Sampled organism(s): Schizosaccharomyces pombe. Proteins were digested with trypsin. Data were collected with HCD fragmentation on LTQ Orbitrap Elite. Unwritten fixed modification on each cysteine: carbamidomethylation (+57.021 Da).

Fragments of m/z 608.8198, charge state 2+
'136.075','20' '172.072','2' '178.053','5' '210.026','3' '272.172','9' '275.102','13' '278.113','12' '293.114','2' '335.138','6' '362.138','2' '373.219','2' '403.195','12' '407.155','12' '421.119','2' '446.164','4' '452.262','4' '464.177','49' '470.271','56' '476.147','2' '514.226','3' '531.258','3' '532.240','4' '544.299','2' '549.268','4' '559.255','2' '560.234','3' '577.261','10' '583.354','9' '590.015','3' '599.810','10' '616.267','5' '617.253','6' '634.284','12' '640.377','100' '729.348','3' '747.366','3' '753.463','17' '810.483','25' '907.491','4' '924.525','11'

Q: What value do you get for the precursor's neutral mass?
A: A neutral mass of 1215.625 Da follows from (m/z − 1.00728) × 2.

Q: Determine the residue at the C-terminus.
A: R = arginine.

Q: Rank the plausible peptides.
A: (+42.01)-SYNGIGLPTPR (0.99)

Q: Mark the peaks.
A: immonium Y = 136.075 | internal-NG = 172.072 | y2 = 272.172 | b2-H2O = 275.102 | internal-YN = 278.113 | b2 = 293.114 | internal-YNG = 335.138 | y3 = 373.219 | b3 = 407.155 | b4-H2O = 446.164 | y4-H2O = 452.262 | b4 = 464.177 | y4 = 470.271 | y10 2+ = 544.299 | a5 = 549.268 | b5-H2O = 559.255 | b5-NH3 = 560.234 | b5 = 577.261 | y5 = 583.354 | parent-H2O 2+ = 599.810 | b6-H2O = 616.267 | b6-NH3 = 617.253 | b6 = 634.284 | y6 = 640.377 | b7 = 747.366 | y7 = 753.463 | y8 = 810.483 | y9-NH3 = 907.491 | y9 = 924.525